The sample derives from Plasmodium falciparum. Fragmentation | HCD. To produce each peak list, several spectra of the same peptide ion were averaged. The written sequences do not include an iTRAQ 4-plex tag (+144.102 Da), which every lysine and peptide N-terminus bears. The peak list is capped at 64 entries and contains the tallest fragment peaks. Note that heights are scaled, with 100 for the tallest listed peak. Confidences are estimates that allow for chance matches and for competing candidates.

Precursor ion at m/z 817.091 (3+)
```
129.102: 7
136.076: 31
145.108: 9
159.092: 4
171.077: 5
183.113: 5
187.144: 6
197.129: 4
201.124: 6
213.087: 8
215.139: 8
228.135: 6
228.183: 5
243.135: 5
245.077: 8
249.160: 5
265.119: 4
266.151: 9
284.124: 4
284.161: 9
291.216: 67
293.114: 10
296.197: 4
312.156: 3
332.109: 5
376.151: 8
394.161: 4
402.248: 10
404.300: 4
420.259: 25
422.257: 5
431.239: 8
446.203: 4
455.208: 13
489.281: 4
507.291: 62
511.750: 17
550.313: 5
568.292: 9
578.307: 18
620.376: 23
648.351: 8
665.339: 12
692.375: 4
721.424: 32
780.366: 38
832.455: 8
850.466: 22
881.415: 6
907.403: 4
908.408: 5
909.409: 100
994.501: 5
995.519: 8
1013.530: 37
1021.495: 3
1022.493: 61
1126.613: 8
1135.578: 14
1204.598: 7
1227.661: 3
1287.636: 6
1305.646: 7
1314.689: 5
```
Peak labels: 291.216 y1, 420.259 y2, 507.291 y3, 620.376 y4, 721.424 y5, 850.466 y6, 1013.530 y7, 1126.613 y8, 1227.661 y9, 1314.689 y10, 431.239 b4, 578.307 b5, 665.339 b6, 780.366 b7, 909.409 b8, 1022.493 b9, 1135.578 b10, 402.248 y2-H2O, 489.281 y3-H2O, 832.455 y6-H2O, 995.519 y7-H2O, 1204.598 b11-H2O, 1305.646 b12-H2O, 550.313 a5, 881.415 a8, 994.501 a9, 183.113 internal LS-H2O, 187.144 internal TL-CO, 197.129 internal TL-H2O, 201.124 internal LS, 215.139 internal TL, 243.135 internal EI, 245.077 internal DE, 265.119 internal YE-CO, 293.114 internal YE, 332.109 internal SDE, 376.151 internal YET-H2O, 394.161 internal YET, 136.076 immonium Y, 145.108 cleaved tag
Putative peptide: AGTGFSDEILSTLYETLSEK, 0.99
Mods: only the fixed ones; Formula: C103[13C]6H173N23[15N]2O38; Calculated monoisotopic mass: 2448.2515 Da; Matched intensity: 82%; Bond coverage: 16 of 19